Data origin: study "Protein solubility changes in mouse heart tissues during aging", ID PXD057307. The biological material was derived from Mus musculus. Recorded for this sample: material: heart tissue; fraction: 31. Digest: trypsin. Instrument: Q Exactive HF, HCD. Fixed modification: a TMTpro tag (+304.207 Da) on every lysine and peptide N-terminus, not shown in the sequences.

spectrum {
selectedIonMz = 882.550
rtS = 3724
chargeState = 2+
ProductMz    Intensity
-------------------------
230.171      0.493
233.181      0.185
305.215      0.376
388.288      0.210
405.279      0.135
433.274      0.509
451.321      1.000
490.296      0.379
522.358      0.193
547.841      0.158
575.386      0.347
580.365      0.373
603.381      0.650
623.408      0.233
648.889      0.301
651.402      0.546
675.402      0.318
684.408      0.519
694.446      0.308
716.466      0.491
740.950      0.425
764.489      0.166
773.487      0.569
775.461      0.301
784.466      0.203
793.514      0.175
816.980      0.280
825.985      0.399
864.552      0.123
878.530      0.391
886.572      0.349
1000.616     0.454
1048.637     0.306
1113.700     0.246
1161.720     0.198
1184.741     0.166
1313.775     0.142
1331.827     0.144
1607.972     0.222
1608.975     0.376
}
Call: QGLLGINIAEK
Estimated probability: 99%
Competing matches: none
Calculated monoisotopic mass: 1763.0802 Da | Intensity explained: 59% | Bonds covered: 10 of 10 | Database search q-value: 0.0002 | Source protein: Long-chain specific acyl-CoA dehydrogenase, mitochondrial (Acadl, P51174) | Protein positions: 96-106 | Species: Mus musculus | Order taken from the database: none
Peak identities: [(451.321, "y1"), (580.365, "y2"), (651.402, "y3"), (764.489, "y4"), (878.530, "y5"), (1048.637, "y7"), (1161.720, "y8"), (1331.827, "y10"), (433.274, "b1"), (490.296, "b2"), (603.381, "b3"), (716.466, "b4"), (773.487, "b5"), (886.572, "b6"), (1000.616, "b7"), (1113.700, "b8"), (1184.741, "b9"), (1313.775, "b10"), (405.279, "a1"), (575.386, "a3"), (305.215, "whole tag")]